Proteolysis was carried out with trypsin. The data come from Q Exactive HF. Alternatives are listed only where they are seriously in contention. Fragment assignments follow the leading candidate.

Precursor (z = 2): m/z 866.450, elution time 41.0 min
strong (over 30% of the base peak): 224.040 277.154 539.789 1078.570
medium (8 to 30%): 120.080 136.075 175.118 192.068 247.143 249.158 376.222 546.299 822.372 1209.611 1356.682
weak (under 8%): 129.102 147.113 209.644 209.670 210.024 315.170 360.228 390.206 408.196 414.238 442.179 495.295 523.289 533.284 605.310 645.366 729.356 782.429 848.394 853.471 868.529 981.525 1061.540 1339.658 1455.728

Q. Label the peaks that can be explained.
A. 175.12 is y1 +R | 390.21 is y3 +SQ | 546.30 is y5 +GV | 645.37 is y6 +V | 782.43 is y7 +H | 853.47 is y8 +A | 981.53 is y10 +GA | 1078.57 is y11 +P | 539.79 is y11++ | 1209.61 is y12 +M | 605.31 is y12++ | 1356.68 is y13 +F | 277.15 is b2 +YL | 376.22 is b3 +V | 523.29 is b4 +F | 1061.54 is y11-NH3 | 1339.66 is y13-NH3 | 249.16 is a2 | 495.30 is a4 | 247.14 is internal VF | 360.23 is internal LVF | 533.28 is internal PGAAHV | 120.08 is imm F | 136.08 is imm Y

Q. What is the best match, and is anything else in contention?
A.
1) YLVFMPGAAHVGVSQR | 0.99

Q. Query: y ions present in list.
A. y1, y3, y5, y6, y7, y8, y10, y11, y12 and y13.

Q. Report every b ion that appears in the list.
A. b2, b3 and b4.